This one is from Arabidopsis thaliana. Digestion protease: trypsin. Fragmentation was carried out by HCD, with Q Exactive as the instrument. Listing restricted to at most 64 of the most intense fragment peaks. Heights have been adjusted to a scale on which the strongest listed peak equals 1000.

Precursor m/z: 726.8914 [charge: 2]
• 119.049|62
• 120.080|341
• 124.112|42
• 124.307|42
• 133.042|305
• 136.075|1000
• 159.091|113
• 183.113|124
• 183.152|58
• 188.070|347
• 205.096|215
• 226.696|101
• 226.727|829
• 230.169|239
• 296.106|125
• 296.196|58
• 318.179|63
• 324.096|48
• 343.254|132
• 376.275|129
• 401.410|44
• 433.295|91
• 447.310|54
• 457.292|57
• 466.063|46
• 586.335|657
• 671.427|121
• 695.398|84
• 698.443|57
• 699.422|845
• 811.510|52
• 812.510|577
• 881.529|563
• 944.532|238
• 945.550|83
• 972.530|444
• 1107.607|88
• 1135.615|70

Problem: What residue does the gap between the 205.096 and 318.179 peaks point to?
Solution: The spacing of 113.083 matches leucine or isoleucine (L/I), whose residue mass is 113.084.

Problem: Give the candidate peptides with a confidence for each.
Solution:
1. [TMT6plex]-IGGEILC[Carbamidomethyl]YIW (confident, 99%)

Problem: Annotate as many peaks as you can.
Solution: immonium C(cam) = 133.042; immonium Y = 136.075; immonium W = 159.091; y1 = 205.096; tag ion = 230.169; int C[Carbamidomethyl]Y-CO = 296.106; y2 = 318.179; int C[Carbamidomethyl]Y = 324.096; b1 = 343.254; b3 = 457.292; b4 = 586.335; a5 = 671.427; b5 = 699.422; b6 = 812.510; a7 = 944.532; a7 iso1 = 945.550; b7 = 972.530; a8 = 1107.607; b8 = 1135.615

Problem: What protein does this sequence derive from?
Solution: Small ribosomal subunit protein uS8c (rps8, P56801), residues 125 to 134.

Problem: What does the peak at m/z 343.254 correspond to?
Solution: What appears at m/z 343.254 is b1, namely the first residue (I), charge 1+.

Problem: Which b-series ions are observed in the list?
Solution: b1, b3, b4, b5, b6, b7 and b8.